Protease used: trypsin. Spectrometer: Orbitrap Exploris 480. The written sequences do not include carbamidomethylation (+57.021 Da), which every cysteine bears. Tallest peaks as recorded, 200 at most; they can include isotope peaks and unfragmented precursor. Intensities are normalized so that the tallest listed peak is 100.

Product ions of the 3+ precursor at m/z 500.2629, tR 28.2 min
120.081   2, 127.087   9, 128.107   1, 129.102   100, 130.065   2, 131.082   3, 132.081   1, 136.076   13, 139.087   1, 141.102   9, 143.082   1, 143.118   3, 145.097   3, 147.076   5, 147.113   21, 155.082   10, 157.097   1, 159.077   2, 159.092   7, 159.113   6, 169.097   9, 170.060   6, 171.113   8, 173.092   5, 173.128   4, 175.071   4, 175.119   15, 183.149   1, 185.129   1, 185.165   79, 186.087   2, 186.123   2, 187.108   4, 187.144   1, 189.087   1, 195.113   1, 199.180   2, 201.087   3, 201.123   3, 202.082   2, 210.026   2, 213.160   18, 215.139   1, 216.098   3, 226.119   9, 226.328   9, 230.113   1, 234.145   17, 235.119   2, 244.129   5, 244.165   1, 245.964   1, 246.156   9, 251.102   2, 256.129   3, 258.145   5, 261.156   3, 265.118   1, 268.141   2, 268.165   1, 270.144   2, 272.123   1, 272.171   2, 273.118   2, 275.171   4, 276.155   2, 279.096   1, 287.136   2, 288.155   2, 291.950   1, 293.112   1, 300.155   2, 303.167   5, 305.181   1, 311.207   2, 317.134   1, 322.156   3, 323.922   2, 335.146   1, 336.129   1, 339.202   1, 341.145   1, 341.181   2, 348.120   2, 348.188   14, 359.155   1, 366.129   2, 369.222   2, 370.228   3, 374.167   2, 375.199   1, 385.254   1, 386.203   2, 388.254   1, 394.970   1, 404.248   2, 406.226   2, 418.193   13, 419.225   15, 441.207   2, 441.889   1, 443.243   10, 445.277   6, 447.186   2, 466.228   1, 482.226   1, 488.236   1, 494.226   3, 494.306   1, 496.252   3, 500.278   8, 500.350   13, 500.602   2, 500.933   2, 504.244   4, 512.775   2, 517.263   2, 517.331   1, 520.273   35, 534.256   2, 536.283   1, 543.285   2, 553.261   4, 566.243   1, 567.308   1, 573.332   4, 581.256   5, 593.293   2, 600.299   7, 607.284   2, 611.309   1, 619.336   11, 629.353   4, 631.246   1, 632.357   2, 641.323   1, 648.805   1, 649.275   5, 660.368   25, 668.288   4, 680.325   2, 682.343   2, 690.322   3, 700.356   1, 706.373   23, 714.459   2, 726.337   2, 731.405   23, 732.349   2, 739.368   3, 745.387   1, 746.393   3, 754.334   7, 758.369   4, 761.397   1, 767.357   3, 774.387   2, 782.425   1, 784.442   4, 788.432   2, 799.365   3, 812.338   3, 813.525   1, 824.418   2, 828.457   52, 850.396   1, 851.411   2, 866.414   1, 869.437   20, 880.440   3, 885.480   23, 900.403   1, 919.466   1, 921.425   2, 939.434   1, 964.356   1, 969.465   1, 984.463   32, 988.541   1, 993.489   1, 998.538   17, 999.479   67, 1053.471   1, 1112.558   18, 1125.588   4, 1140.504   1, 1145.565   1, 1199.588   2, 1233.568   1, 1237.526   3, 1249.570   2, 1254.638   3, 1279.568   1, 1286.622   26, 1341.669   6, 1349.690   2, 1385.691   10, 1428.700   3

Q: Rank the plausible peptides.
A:
- IVSSKDYSVTANSK, near certain

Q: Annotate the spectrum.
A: y_1-H2O 129.102 | immonium Y 136.076 | y_1 147.113 | a_2 185.165 | b_2 213.160 | y_2 234.145 | internal SVT-H2O 270.144 | internal ANS 273.118 | internal TAN 287.136 | internal SVT 288.155 | internal SSK 303.167 | internal DYS-H2O 348.120 | y_3 348.188 | internal DYS 366.129 | internal TANS 374.167 | internal VTAN 386.203 | internal SSKD 418.193 | y_4 419.225 | internal SKDY 494.226 | y_5 520.273 | y_11++ 600.299 | y_6 619.336 | y_7 706.373 | y_8 869.437 | b_8 880.440 | y_9 984.463 | y_10 1112.558 | y_11 1199.588 | y_12 1286.622 | y_13 1385.691
Probable co-eluting peptide: IGPASQGLQK [z=2] - b_2 171.113 | b_3 268.165 | y_2 275.171 | b_4 339.202 | y_3 388.254 | y_4 445.277 | y_5 573.332 | y_6 660.368 | y_7 731.405 | y_8 828.457 | y_9 885.480